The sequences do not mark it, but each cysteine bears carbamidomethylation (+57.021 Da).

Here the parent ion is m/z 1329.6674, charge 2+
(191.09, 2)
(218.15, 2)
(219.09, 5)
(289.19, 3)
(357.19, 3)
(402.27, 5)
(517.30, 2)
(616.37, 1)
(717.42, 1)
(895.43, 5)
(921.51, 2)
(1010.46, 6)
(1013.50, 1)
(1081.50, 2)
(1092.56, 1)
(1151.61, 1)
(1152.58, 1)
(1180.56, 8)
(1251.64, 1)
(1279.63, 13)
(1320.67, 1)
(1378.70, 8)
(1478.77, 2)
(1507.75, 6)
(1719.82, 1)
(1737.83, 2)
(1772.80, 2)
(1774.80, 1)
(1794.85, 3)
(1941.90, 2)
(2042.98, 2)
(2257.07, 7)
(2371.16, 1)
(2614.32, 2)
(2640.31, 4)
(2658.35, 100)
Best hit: RAEPTGPADDAVVVETEGFTVDLAAK, secure, 99%
Modified residues: none
Theoretical neutral mass: 2657.3184 Da
Share of listed intensity explained: 90%
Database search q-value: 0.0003
Protein match: KDP operon transcriptional regulatory protein KdpE (kdpE, A0ABY3YXN5)
Protein's organism: Streptomyces rimosus
Precursor neutral mass: 2657.320 Da
Explained peaks:
y2: 218.15
y3: 289.19
y4: 402.27
y5: 517.30
y6: 616.37
y7: 717.42
y9: 921.51
y11: 1151.61
y14: 1478.77
y25 2+: 1251.64
b3: 357.19
b9: 895.43
b10: 1010.46
b11: 1081.50
b12: 1180.56
b13: 1279.63
b14: 1378.70
b15: 1507.75
b17: 1737.83
b18: 1794.85
b19: 1941.90
b20: 2042.98
b22: 2257.07
b17-H2O: 1719.82
prec-H2O 2+: 1320.67
prec: 2658.35

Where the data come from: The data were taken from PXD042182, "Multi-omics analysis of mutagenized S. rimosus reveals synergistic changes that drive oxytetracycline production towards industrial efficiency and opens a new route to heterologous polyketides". Taxon: Streptomyces rimosus subsp. rimosus. Recorded for this sample: material: cells. Proteolysis: trypsin. Instrument | Q Exactive HF. These are deconvoluted peaks, so an ion of higher charge, the precursor included, can appear at its 1+ m/z.